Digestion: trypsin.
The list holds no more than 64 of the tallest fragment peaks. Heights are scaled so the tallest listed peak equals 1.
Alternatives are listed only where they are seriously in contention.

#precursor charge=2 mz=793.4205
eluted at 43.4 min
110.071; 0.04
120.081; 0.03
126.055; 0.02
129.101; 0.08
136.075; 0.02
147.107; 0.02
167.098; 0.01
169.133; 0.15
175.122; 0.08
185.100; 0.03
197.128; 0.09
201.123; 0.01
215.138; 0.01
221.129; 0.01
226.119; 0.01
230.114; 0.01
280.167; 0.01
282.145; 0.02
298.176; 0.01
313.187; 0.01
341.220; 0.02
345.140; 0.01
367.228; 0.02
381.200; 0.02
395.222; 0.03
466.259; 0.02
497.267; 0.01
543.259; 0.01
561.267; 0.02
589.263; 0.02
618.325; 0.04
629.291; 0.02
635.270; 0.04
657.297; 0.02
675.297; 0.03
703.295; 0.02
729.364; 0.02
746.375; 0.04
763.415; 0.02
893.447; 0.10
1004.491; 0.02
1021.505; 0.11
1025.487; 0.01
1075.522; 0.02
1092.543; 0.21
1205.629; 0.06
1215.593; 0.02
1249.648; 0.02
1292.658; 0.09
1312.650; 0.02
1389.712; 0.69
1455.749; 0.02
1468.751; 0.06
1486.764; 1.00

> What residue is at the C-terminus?
R, arginine.

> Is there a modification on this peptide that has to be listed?
No.

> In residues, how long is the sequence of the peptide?
Residues: 14.

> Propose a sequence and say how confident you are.
1. VPPSIAQFQNTLDR - firm, 99%

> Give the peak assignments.
120.081  imm(F)
169.133  a2
197.128  b2
201.123  internal SI
215.138  internal TL
280.167  internal PSI-H2O
282.145  internal PPS
298.176  internal PSI
313.187  internal IAQ
618.325  y5
746.375  y6
893.447  y7
1021.505  y8
1075.522  y9-NH3
1092.543  y9
1205.629  y10
1292.658  y11
1389.712  y12
1468.751  y13-H2O
1486.764  y13

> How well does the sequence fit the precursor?
Using the theoretical m/z of 793.4203, one obtains an error of +0.3 ppm.